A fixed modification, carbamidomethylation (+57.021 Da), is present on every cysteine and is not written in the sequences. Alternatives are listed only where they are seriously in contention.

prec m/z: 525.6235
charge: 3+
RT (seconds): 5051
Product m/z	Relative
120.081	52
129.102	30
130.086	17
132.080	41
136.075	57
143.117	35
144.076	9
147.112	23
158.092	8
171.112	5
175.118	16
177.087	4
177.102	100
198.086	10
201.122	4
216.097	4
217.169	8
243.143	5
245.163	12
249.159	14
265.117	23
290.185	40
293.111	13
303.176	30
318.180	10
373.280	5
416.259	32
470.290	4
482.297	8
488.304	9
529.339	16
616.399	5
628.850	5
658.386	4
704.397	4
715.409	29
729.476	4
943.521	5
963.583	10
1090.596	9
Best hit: GIGSAVFDIGELLGAR
Estimated probability: 99%
Formula: C70H115N19O22 | Monoisotopic mass: 1573.8464 Da | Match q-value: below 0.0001 | Protein: C2 domain-containing protein (PTTT1_LOCUS25733, A0A8J9SN20) | Residues: 39-54 | Order not fixed by the main ion series: G1-I2, G3-V6, D8-I9, G14-A15
Peak assignments: y1 at 175.118, y3 at 303.176, y4 at 416.259, y5 at 529.339, y6 at 658.386, y7 at 715.409, y9 at 943.521, y10 at 1090.596, b2 at 171.112, y1-NH3 at 158.092, a2 at 143.117, internal-GSA-H2O at 198.086, internal-GSA at 216.097, internal-AVF at 318.180, imm(F) at 120.081

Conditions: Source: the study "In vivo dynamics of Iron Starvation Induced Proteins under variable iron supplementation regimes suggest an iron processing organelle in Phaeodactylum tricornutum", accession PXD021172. Taxonomy: Phaeodactylum tricornutum. Conditions of this sample: material: cells. Digest: trypsin. Acquisition was done on Q Exactive Plus.